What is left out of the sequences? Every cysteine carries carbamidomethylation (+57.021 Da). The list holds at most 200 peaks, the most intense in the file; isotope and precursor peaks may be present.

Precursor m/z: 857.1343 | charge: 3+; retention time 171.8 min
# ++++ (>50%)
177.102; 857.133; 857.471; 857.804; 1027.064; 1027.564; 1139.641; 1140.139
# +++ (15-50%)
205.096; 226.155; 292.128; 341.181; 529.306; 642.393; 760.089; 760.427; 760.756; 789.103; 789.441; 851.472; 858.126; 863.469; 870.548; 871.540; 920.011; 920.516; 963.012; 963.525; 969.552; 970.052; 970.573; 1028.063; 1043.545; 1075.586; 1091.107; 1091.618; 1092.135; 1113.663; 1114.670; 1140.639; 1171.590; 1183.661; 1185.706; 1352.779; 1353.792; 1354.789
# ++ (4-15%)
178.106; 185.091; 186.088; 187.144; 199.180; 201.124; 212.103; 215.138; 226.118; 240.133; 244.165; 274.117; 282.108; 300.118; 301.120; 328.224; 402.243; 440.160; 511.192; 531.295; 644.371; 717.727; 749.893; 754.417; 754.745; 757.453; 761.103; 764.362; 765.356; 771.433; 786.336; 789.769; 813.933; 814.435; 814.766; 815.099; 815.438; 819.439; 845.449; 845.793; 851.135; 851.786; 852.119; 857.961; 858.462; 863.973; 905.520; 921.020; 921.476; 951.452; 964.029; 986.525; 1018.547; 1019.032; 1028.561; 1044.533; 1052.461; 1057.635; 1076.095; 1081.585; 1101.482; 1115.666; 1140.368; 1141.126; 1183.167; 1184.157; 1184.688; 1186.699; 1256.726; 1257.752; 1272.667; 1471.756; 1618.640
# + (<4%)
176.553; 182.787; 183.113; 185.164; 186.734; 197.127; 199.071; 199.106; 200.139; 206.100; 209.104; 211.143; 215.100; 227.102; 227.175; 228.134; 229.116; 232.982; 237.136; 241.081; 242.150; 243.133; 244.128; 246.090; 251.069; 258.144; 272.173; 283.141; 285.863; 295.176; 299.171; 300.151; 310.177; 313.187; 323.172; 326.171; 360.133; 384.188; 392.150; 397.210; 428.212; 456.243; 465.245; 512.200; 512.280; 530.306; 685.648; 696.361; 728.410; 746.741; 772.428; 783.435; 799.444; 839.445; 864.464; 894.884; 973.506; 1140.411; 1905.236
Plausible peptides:
  GFSPKDVLVRWLQGSQELPREK (prob. 99%)
Precursor error: -0.1 ppm; Matched intensity: 56%; Backbone bonds with an ion: 14 of 21; Residues the ladder does not order: G1-F2, R10-L12, S15-Q16, P19-K22
Peak assignments: a2 177.10, a2 isotope 178.11, b2 205.10, b2 isotope 206.10, y2-H2O 258.14, b3-H2O 274.12, b3 292.13, internal LQG 299.17, y5-NH3^2+ 313.19, internal PKD 341.18, internal SPKD 428.21, y4-NH3 512.28, y4 529.31, y4 isotope 530.31, y5 642.39, y6-NH3 754.42, y19^3+ 760.09, y19^3+ isotope 760.43, y19^3+ 2nd isotope 760.76, y6 771.43, b14-H2O^2+ 783.44, y20^3+ 789.10, y20^3+ isotope 789.44, y20^3+ 2nd isotope 789.77, y13^2+ 813.93, y13^2+ isotope 814.44, precursor-H2O^3+ 851.14, precursor^3+ 857.13, precursor^3+ isotope 857.47, precursor^3+ 2nd isotope 857.80, y14^2+ 863.47, y14^2+ isotope 863.97, y15^2+ 920.01, y15^2+ isotope 920.52, y15^2+ 2nd isotope 921.02, y16^2+ 969.55, y16^2+ isotope 970.05, y8 986.53, y17-NH3^2+ 1018.55, y17^2+ 1027.06, y17^2+ isotope 1027.56, y17^2+ 2nd isotope 1028.06, y17^2+ 3rd isotope 1028.56, y9 1043.55, y18^2+ 1091.11, y18^2+ isotope 1091.62, y19^2+ 1139.64, y19^2+ isotope 1140.14, y19^2+ 2nd isotope 1140.64, y10 1171.59

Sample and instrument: Biological source: Homo sapiens. The protease here was trypsin. Fragmented using HCD.